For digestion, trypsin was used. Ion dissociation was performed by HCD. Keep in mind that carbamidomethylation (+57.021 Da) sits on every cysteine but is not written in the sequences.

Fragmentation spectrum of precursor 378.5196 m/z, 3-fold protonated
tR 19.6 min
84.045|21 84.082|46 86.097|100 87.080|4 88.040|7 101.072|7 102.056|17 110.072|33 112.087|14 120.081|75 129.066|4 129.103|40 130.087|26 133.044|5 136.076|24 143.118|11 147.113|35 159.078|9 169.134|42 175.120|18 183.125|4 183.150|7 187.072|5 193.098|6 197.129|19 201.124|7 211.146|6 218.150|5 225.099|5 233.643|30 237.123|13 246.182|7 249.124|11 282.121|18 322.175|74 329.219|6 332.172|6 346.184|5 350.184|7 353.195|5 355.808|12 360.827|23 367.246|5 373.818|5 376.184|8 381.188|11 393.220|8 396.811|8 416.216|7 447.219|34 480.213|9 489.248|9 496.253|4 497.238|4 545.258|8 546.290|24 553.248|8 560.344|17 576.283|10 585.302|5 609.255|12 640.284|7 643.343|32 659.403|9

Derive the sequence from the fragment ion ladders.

The 3+ precursor ion, m/z 378.5196, has neutral mass 1132.537 Da.

y ladder as read from the C-terminus, with water plus a proton (19.018) as the base:
y1 147.113: +128.095 = K
y2 246.182: +99.069 = V
y3 393.220: +147.038 = M(+15.99)
y4 553.248: +160.028 = C(+57.02)
y5 640.284: +87.036 = S
Last y ion to MH+: 493.26 = a gap, left open

b series (read from the N-terminus; start 1.007, a proton):
b(n) 282.121: +281.114 = a gap, left open
b(n) 381.188: +99.067 = V

Given the precursor mass, the b ion at 381.188 and the y ion at 640.284 break bonds that are 113.08 apart: L/I

Reading, N- to C-terminus: [281.114 Da]VLSCM(+15.99)VK (unresolved stretches are given as masses). L stands for leucine or isoleucine, which have the same mass.

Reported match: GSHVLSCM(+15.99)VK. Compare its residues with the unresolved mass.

The gap of 281.114 is GSH, calculated 281.112.
The peptide's calculated mass is 1132.537 Da.

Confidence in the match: confident, 99%
Interpreted peaks: {"immonium L/I": 86.097, "immonium K-NH3": 84.082, "y1-H2O": 129.103, "y1": 147.113, "immonium H": 110.072, "y1-NH3": 130.087, "b3": 282.121, "b4": 381.188, "y5-CH4SO": 576.283, "y4-CH4SO": 489.248, "y3": 393.220, "y4": 553.248, "y2": 246.182, "y5": 640.284, "y3-CH4SO": 329.219, "immonium C(cam)": 133.044, "a4": 353.195}